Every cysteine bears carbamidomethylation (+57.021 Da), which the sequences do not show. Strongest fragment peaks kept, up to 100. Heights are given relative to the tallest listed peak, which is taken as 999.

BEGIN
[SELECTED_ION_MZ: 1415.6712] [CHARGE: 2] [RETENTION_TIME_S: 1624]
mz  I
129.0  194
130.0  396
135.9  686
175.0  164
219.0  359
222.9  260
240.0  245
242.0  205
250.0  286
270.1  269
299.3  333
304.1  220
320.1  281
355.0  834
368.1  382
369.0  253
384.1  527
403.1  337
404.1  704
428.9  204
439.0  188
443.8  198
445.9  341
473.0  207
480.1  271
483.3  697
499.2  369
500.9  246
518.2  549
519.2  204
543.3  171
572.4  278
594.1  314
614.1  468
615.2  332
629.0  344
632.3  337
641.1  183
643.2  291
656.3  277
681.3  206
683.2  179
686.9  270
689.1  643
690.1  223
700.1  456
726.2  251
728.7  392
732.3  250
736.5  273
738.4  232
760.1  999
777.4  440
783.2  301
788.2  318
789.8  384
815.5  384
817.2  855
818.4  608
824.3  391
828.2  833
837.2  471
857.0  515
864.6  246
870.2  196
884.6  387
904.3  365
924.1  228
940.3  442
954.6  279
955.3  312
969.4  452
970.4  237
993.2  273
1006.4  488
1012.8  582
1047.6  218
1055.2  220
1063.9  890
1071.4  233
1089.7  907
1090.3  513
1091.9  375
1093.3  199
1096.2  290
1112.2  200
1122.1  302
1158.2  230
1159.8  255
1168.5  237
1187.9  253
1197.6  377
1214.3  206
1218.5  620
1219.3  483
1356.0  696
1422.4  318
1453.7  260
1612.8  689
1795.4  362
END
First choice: SGPYGQLFRPDNFVYGQSGAGNNWAK
Match confidence: 0.99
Other possibilities: n/a
Mods: none; Chemical formula: C128H180N36O38; Mass error: +0.7 ppm; Intensity explained: 25%; Cleavages seen: 11 of 25; Source protein: Tubulin beta-3 chain (betaTub60D, P08841); Position in protein: 84-109; Organism: Drosophila melanogaster; Observed mass: 2829.328 Da; Order not shown by the fragments: S1-P3, Y4-R9, N12-Q17, W24-K26
Peak labels:
y7 760.1
y8 817.2
y3 404.1
y15 1612.8
Imm-Y 135.9
y6 689.1
b11 1218.5
y4 518.2
b9 1006.4
b11 isotope 1219.3
y5-H2O 614.1
y9 904.3
y5 632.3
y16++ 864.6
y11-H2O or b20++ 1071.4
y6 isotope 690.1
b3 242.0
y4 isotope 519.2
y1-H2O 129.0

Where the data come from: The study's record names Drosophila melanogaster and Homo sapiens. The study identifies INTS13 germline variants in families with an oral-facial-digital ciliopathy and tests how they affect Integrator complex assembly. These runs are affinity pull-downs from nuclear extracts of S2 cells expressing tagged wild-type INTS13, the two patient-derived INTS13 variants, or INTS15, compared with control pull-downs, to identify co-purifying Integrator subunits. Experimental condition: strain: S2. Enzyme used for proteolysis: trypsin. The instrument in this experiment was Orbitrap Fusion. MS2 resolution: low (0.5 m/z tolerance).